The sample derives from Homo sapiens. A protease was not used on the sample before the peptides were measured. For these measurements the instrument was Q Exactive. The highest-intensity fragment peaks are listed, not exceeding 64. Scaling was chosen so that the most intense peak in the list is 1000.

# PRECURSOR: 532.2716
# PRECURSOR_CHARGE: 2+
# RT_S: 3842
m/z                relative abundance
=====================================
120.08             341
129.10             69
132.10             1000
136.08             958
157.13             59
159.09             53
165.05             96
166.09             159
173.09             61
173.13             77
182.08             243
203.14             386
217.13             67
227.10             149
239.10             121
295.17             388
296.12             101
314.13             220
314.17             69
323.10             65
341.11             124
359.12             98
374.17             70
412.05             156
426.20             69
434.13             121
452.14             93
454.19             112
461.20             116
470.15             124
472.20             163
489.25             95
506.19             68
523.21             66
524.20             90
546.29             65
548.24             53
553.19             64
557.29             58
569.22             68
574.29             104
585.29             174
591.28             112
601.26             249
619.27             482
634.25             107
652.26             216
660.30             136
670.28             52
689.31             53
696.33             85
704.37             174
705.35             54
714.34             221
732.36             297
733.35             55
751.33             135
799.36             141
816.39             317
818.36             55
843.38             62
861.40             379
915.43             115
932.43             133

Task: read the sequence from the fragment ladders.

The neutral mass of the precursor (m/z 532.2716, 2+) is 1062.529 Da.

b ions in order from the N-terminus, measured from a proton (1.007):
b? 374.17: +373.16 = an open gap
b? 461.20: +87.03 = S
b? 548.24: +87.04 = S
b? 619.27: +71.03 = A
b? 732.36: +113.09 = L/I
b? 861.40: +129.04 = E
b? 932.43: +71.03 = A
Remaining mass between the last b ion and MH+ - H2O: 113.10 = L/I

Putting the steps together: [gap 373.16]SSALEAL. This is not a full sequence. Any L could be I.

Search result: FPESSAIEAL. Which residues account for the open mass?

Gap 373.16 -> FPE (373.164)
The peptide's calculated mass is 1062.523 Da.

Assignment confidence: 0.99
Peak annotations:
mz,ion
120.08,immonium F
132.10,y1
203.14,y2
217.13,a2
296.12,int. PES-H2O
314.13,int. PES
314.17,y3-H2O
374.17,b3
461.20,b4
472.20,int. PESSA
548.24,b5
585.29,int. PESSAI
591.28,a6
601.26,b6-H2O
619.27,b6
704.37,a7
714.34,b7-H2O
732.36,b7
843.38,b8-H2O
861.40,b8
932.43,b9